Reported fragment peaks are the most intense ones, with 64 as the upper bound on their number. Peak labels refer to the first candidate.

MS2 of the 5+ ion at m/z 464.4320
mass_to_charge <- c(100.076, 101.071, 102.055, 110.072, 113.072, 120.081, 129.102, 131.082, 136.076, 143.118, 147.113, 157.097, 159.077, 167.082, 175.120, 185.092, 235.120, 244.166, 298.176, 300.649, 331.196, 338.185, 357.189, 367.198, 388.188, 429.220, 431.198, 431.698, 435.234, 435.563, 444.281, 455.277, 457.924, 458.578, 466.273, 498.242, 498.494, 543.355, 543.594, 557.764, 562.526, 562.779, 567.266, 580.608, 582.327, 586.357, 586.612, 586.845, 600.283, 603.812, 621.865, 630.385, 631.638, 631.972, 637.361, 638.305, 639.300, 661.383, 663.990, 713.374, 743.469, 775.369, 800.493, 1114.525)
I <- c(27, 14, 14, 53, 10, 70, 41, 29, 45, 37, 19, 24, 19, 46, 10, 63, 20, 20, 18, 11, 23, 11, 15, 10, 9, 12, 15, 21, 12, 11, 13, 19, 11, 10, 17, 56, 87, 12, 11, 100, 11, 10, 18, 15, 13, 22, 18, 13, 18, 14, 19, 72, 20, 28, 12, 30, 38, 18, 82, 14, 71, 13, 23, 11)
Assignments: 557.76 y10^2+, 663.99 y17^3+, 120.08 Imm-F, 110.07 Imm-H, 136.08 Imm-Y, 639.30 y11^2+, 638.31 y5, 131.08 a2, 631.97 y16^3+ M+1, 631.64 y16^3+, 159.08 b2, 102.06 Imm-E, 713.37 internal PHEVHI, 775.37 y6, 1114.53 y10, 175.12 y1, 388.19 y6^2+
Matches:
  ASGIPHEVHIYPGNAHAFMNR	fairly confident
Modifications: none
Calculated mass: 2317.1175 Da
Explained intensity: 35%
Cleavages seen: 8 of 20
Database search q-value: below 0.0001
Order not shown by the fragments: A1-S2, G3-I4, H6-I10, P12-A15, A17-N20

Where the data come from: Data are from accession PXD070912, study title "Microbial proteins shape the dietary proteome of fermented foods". Sample details: material: tempeh; extract: SDS lysate, S-Trap tryptic peptides. Enzyme: trypsin. Fragmentation by HCD; spectra measured on Orbitrap Exploris 480.